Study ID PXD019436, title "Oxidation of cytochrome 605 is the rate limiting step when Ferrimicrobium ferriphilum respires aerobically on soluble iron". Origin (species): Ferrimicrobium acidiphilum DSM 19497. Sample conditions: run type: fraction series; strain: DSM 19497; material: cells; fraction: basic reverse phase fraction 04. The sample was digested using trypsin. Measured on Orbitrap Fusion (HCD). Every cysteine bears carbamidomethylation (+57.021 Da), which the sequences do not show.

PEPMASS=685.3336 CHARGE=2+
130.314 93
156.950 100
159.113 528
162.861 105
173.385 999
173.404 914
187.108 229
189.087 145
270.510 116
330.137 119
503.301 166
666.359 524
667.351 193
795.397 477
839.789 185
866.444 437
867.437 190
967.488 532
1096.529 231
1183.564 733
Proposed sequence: SVSETAEYGGLTR, confident
PTMs: none
Theoretical neutral mass: 1368.6521 Da
Precursor mass error: +0.4 ppm
Bond coverage: 7 of 12
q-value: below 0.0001
Protein: Ketol-acid reductoisomerase (NADP(+)) (ilvC, A0A0D8FW30)
Protein's organism: Ferrimicrobium acidiphilum
Termini: one end was not made by the enzyme
Residues the ladder does not order: S1-V2, G9-R13
Peak identities:
1183.564  y11
967.488  y9
159.113  a2
666.359  y6
795.397  y7
866.444  y8
1096.529  y10
187.108  b2
503.301  y5